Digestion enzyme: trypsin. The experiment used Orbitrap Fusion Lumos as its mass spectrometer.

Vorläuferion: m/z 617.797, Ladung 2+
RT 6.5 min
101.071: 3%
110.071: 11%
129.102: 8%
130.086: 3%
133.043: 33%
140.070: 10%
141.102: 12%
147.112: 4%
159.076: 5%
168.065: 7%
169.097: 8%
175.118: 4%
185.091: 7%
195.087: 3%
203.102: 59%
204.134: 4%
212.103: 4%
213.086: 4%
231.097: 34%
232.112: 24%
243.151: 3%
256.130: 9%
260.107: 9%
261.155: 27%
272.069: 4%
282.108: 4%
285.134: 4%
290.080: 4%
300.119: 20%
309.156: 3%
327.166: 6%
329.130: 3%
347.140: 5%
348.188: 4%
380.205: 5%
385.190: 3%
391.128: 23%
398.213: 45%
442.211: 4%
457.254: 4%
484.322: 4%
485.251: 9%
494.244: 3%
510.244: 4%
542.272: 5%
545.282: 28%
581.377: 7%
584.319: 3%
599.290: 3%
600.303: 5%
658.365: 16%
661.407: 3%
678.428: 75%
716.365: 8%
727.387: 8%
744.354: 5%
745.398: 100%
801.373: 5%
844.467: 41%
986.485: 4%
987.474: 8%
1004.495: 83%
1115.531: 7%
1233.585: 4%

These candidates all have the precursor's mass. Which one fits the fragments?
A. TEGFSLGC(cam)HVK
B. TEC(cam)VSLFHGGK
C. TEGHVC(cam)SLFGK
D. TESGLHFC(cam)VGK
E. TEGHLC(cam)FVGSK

B
Matches among the b and y ions: 4 for A, 11 for B, 4 for C, 4 for D and 3 for E.

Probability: 0.99
Peak assignments:
immonium H	110.071
y1-H2O	129.102
y1-NH3	130.086
immonium C(cam)	133.043
y1	147.112
internal HG	195.087
a2	203.102
y2	204.134
b2-H2O	213.086
b2	231.097
internal C(cam)V-CO	232.112
internal C(cam)V	260.107
y3	261.155
internal EC(cam)-H2O	272.069
internal FH	285.134
internal EC(cam)	290.080
internal C(cam)VS-H2O	329.130
internal C(cam)VS	347.140
internal SLF	348.188
y4-H2O	380.205
b3	391.128
y4	398.213
internal SLFH	485.251
y9-NH3²⁺	494.244
y5	545.282
y6	658.365
y7-H2O	727.387
y7	745.398
y8	844.467
y9-H2O	986.485
y9-NH3	987.474
y9	1004.495
y10-H2O	1115.531